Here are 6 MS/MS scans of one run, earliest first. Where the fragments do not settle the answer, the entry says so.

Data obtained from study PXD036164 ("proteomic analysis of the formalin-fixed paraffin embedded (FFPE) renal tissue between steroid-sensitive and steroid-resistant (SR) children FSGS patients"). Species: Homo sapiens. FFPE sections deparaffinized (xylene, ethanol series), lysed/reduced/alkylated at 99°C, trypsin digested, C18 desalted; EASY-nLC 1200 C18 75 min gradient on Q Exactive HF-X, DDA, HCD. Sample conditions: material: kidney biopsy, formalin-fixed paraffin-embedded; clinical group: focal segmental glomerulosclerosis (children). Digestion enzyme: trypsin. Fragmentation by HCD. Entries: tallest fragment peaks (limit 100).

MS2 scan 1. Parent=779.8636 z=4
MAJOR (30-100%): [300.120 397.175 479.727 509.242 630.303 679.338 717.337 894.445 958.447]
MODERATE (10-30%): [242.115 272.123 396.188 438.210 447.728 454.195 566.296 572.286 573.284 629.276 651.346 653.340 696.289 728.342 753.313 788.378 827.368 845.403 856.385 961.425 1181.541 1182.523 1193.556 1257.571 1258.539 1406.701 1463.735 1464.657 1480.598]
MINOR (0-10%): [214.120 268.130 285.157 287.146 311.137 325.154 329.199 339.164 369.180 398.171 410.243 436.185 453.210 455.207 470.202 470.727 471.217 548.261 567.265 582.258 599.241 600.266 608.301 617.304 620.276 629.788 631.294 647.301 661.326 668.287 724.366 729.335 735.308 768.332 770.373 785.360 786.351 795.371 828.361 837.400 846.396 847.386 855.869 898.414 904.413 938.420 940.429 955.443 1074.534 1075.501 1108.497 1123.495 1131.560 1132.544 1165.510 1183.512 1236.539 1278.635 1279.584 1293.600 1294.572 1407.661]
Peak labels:
* 329.199 = y3 +GPR
* 573.284 = y5 +PM(+15.99)
* 287.146 = y5++
* 630.303 = y6 +G
* 717.337 = y7 +S
* 788.378 = y8 +A
* 845.403 = y9 +G
* 958.447 = y10 +P(+15.99)
* 479.727 = y10++
* 1257.571 = y13 +P(+15.99)GE
* 629.276 = y13++
* 827.368 = y17++
* 855.869 = y18++ +G
* 608.301 = b7
* 679.338 = b8 +A
* 1074.534 = b12
* 1131.560 = b13 +G
* 1278.635 = b14 +F
* 1406.701 = b15 +Q
* 653.340 = y7-CH4SO
* 770.373 = y8-H2O
* 828.361 = y9-NH3
* 894.445 = y10-CH4SO
* 940.429 = y10-H2O
* 447.728 = y10-CH4SO++
* 470.727 = y10-H2O++
* 471.217 = y10-NH3++
* 1193.556 = y13-CH4SO
* 620.276 = y13-H2O++
* 795.371 = y17-CH4SO++
* 1464.657 = y31-H2O++
* 661.326 = b8-H2O
* 651.346 = a8
* 242.115 = GAP(+15.99) internal
* 268.130 = GP(+15.99)P internal
* 300.120 = P(+15.99)GE internal
* 325.154 = GP(+15.99)PG internal
* 396.188 = P(+15.99)GPQ internal
* 397.175 = PP(+15.99)GE internal
* 453.210 = P(+15.99)GPQG internal
* 509.242 = P(+15.99)GP(+15.99)PGA internal
Top candidate: GLP(+15.99)GP(+15.99)PGAP(+15.99)GPQGFQGPP(+15.99)GEP(+15.99)GEP(+15.99)GASGPM(+15.99)GPR
How sure: 0.20
Alternatives: GLP(+15.99)GPP(+15.99)GAP(+15.99)GPQGFQGP(+15.99)PGEP(+15.99)GEP(+15.99)GASGPM(+15.99)GPR - 0.20; other - 0.60
Observed mass: 3115.425 Da

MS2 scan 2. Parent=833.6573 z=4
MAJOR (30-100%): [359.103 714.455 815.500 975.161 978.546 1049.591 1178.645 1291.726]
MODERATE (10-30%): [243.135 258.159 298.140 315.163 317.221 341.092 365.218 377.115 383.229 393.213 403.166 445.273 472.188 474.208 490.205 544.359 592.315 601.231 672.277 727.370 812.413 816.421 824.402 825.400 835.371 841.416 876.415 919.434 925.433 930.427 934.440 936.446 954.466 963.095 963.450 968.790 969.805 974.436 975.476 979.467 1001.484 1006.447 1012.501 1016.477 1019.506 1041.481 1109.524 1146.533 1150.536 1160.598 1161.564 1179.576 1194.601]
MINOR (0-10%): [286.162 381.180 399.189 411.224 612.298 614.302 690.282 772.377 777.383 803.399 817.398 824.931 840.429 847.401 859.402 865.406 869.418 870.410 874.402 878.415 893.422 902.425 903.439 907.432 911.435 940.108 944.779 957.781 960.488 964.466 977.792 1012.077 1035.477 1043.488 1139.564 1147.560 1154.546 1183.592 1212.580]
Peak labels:
* 317.221 = y3 +GLK
* 445.273 = y4 +Q
* 816.421 = y14++
* 1019.506 = y31+++
* 870.410 = b11
* 1041.481 = b14 +GGG
* 1035.477 = b23++
Top candidate: MAAAAAAAPSGGGGGGEEERLEEKSEDQDLQGLK selected as M+2
How sure: 0.40
Alternatives: other - 0.60
Observed mass: 3330.600 Da (M+2 peak)

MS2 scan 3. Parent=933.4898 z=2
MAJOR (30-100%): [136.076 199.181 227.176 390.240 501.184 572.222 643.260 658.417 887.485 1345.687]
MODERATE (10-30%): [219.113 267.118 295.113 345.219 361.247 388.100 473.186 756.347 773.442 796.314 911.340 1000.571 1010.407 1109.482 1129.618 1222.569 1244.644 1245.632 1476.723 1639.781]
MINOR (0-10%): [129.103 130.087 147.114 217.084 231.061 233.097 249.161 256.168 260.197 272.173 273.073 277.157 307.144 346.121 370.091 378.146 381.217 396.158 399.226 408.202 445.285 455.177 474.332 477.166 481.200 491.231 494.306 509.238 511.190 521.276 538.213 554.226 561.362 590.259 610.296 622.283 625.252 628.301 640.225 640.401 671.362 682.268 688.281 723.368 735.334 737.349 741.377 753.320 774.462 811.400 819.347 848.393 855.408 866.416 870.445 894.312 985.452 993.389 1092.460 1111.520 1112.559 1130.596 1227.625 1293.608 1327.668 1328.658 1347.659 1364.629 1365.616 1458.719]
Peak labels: no assignments
Top candidate: unidentified
Observed mass: 1864.965 Da

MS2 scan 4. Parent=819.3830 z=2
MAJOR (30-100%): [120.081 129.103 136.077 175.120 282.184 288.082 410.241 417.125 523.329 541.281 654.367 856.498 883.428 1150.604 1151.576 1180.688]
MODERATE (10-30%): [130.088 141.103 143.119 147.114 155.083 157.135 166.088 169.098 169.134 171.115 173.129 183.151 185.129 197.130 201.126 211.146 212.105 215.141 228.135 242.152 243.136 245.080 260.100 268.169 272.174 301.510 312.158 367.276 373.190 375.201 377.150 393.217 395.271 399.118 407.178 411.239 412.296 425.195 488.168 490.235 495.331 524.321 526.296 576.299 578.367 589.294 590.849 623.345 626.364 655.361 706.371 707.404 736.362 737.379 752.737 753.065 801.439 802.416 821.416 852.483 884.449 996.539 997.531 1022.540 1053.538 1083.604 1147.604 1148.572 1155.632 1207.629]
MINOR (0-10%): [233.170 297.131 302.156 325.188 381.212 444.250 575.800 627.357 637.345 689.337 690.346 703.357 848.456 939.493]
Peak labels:
* 175.120 = y1 +R
* 375.201 = y3 +AE
* 490.235 = y4 +D
* 589.294 = y5 +V
* 736.362 = y6 +F
* 883.428 = y7 +F
* 1053.538 = y9 +GL
* 1150.604 = y10 +P
* 575.800 = y10++
* 288.082 = b3 +(+27.99)-SGD
* 417.125 = b4 +E
* 488.168 = b5 +A
* 399.118 = b4-H2O
* 120.081 = F immonium
* 576.299 = y10++ 13C
Top candidate: (+27.99)-SGDEAPGLFFVDAER
How sure: 0.85
Alternatives: other - 0.15
Bond coverage: 10 of 14
Organism: Homo sapiens
Observed mass: 1636.751 Da

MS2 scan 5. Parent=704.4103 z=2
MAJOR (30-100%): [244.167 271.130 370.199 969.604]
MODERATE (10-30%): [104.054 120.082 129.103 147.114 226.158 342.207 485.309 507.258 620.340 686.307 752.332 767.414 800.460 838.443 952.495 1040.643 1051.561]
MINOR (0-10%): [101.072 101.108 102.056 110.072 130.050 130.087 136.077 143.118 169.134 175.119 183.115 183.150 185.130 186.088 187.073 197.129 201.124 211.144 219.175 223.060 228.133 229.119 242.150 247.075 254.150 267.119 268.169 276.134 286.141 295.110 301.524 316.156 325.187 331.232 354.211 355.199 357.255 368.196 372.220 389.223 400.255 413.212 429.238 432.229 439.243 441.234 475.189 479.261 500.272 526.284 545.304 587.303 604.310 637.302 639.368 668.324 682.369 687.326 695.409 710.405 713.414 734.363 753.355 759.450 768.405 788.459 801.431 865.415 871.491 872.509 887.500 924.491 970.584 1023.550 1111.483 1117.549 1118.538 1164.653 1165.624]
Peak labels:
* 147.114 = y1 +K
* 244.167 = y2 +P
* 357.255 = y3 +I
* 370.199 = b3 +(+27.99)-LLD
* 507.258 = b4 +H
* 620.340 = b5 +L
* 767.414 = b6 +F
* 838.443 = b7 +A
* 952.495 = b8 +N
* 1051.561 = b9 +V
* 526.284 = b9++
* 1164.653 = b10 +I
* 129.103 = y1-H2O
* 130.087 = y1-NH3
* 226.158 = y2-H2O
* 342.207 = a3
* 479.261 = a4
* 695.409 = parent-H2O++
* 432.229 = FANV internal
* 101.108 = K immonium
* 110.072 = H immonium
* 120.082 = F immonium
Top candidate: (+27.99)-LLDHLFANVIPK
How sure: 0.90
Bond coverage: 9 of 11
Organism: Homo sapiens
Observed mass: 1406.806 Da

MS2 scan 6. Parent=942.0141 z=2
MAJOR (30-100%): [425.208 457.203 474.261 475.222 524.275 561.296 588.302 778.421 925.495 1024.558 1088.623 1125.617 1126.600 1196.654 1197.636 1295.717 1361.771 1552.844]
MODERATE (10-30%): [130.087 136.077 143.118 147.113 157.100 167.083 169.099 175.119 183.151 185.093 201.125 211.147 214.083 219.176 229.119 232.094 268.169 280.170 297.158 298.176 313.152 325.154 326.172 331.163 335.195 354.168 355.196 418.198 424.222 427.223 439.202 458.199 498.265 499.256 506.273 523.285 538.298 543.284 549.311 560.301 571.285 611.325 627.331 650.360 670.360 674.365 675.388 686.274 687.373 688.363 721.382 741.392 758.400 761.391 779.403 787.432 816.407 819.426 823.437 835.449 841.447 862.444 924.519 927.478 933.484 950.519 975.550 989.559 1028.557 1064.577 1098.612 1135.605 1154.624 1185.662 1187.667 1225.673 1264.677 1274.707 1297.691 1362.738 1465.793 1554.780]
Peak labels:
* 175.119 = y1 +R
* 549.311 = y5
* 650.360 = y6 +T
* 778.421 = y8 +GA
* 925.495 = y9 +F
* 1024.558 = y10 +V
* 1125.617 = y11 +T
* 1196.654 = y12 +A
* 1295.717 = y13 +V
* 1465.793 = y15 +GI
* 1552.844 = y16 +S
* 232.094 = b2 +(+57.02)-SS
* 331.163 = b3 +V
* 418.198 = b4 +S
* 475.222 = b5 +G
* 588.302 = b6 +I
* 687.373 = b7 +V
* 758.400 = b8 +A
* 761.391 = y8-NH3
* 214.083 = b2-H2O
* 313.152 = b3-H2O
* 457.203 = b5-H2O
* 841.447 = b9-H2O
* 933.484 = parent-NH3++
Top candidate: (+57.02)-SSVSGIVATVFGATGFLGR
How sure: 0.75
Alternatives: other - 0.25
Observed mass: 1882.014 Da